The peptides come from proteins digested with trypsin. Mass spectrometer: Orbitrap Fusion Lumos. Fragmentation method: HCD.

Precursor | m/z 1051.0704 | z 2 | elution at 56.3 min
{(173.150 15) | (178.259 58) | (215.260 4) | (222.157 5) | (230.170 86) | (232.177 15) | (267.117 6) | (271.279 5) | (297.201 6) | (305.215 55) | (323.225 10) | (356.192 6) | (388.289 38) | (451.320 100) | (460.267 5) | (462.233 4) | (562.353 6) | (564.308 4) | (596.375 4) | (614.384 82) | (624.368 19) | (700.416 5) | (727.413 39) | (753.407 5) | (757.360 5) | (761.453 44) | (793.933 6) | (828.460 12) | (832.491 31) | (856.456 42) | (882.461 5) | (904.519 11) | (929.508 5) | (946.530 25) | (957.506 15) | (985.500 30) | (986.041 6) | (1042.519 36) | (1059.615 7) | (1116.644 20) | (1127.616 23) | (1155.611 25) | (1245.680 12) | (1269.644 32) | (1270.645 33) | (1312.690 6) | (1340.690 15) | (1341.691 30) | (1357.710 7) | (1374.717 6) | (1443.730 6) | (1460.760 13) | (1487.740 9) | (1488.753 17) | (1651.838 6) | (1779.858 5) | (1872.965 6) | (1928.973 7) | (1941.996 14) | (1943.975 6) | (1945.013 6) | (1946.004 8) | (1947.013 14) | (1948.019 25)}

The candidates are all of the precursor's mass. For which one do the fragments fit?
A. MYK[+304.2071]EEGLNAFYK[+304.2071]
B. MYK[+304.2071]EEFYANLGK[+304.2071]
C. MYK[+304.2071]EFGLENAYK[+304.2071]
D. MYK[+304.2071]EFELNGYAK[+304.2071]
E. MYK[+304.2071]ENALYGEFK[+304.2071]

Answer: A (MYK[+304.2071]EEGLNAFYK[+304.2071]). In terms of matched b and y ions, the counts are 17 for A, 7 for B, 7 for C, 5 for D and 5 for E.

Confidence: very high
Fragment matches: 267.12 is a2+, 305.22 is cleaved tag, 356.19 is int. GLNA, 451.32 is y1+, 562.35 is int. K[+304.2071]E, 596.38 is y2-H2O+, 614.38 is y2+, 727.41 is b3+, 761.45 is y3+, 828.46 is a4+, 832.49 is y4+, 856.46 is b4+, 929.51 is y5-NH3+, 946.53 is y5+, 957.51 is a5+, 985.50 is b5+, 1042.52 is b6+, 1059.62 is y6+, 1116.64 is y7+, 1127.62 is a7+, 1155.61 is b7+, 1245.68 is y8+, 1269.64 is b8+, 1270.65 is b8+ iso1, 1312.69 is a9+, 1340.69 is b9+, 1357.71 is y9-NH3+, 1374.72 is y9+, 1487.74 is b10+